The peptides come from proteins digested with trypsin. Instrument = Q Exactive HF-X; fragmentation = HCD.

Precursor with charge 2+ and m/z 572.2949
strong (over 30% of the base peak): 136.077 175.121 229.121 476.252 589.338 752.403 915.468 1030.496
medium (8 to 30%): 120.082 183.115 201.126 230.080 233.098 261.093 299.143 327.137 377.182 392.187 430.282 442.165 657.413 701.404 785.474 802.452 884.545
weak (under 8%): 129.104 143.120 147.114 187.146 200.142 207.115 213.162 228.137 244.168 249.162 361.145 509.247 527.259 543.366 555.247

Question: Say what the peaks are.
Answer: y1 (175.121) | y3 (377.182) | y4 (476.252) | y5 (589.338) | y6 (752.403) | y7 (915.468) | y8 (1030.496) | b2 (229.121) | b3 (392.187) | b4 (555.247) | a2 (201.126) | a4 (527.259) | internal LV (213.162) | internal YY-28 (299.143) | internal YY (327.137) | internal DYY (442.165) | imm Y (136.077)

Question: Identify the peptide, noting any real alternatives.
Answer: IDYYLVSDR - 99%
Another precursor seems to contribute: EMVQNIAALR, charge 2, m/z 572.82; its peaks: b2 (261.093) | y4 (430.282) | y5 (543.366) | y6 (657.413) | y7 (785.474) | y8 (884.545)